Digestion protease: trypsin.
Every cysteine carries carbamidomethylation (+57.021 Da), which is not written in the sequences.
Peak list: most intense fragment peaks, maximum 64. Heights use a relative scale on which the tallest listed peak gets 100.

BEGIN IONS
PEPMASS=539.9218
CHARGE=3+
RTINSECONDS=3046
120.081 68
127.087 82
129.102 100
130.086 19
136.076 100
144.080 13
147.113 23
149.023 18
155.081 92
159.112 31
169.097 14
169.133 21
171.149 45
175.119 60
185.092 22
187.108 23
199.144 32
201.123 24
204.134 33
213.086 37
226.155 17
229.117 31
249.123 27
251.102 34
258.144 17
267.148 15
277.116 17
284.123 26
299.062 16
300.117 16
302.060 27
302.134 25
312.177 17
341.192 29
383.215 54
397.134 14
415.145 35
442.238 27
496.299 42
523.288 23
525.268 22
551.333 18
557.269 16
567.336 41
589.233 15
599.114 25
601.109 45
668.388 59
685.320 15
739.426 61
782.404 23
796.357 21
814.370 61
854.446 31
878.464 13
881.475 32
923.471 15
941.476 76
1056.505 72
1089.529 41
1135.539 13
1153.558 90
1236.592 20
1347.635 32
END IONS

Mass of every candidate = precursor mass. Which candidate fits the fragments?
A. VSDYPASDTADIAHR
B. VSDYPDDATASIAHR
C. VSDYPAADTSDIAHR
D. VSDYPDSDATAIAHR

VSDYPDSDATAIAHR, labeled D.

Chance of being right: 0.99
Ion assignments:
136.076: imm. Y
159.112: a2
169.097: b2-18
175.119: y1
187.108: b2
284.123: b3-18
300.117: int(PDS)
302.134: b3
312.177: y2
383.215: y3
415.145: int(PDSD)
496.299: y4
567.336: y5
668.388: y6
739.426: y7
854.446: y8
923.471: y9-18
941.476: y9
1056.505: y10
1135.539: y11-18
1153.558: y11
Apparently also in the isolation window: GPVEFFKEQDTHGK (3+), giving y1 147.113, b2 155.081, y2 204.134, y3 341.192, y4 442.238, y5 557.269, y7 814.370, y9 1089.529, y10 1236.592